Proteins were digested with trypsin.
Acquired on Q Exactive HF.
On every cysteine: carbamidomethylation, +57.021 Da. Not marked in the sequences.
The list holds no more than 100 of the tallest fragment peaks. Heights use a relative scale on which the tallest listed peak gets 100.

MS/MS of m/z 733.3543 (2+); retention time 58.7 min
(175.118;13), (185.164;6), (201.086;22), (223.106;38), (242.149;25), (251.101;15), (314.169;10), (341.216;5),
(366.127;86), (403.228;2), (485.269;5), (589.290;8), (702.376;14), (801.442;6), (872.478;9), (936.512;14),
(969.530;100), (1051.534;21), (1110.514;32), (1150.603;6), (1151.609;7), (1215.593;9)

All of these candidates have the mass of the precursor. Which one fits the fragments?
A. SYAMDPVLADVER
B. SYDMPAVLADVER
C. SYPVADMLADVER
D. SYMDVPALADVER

Best fit: B

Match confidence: 99%
Peak labels:
- y1, 175.118
- y3, 403.228
- y5, 589.290
- y6, 702.376
- y7, 801.442
- y8, 872.478
- y9, 969.530
- y9++, 485.269
- y11, 1215.593
- b2, 251.101
- b3, 366.127
- a2, 223.106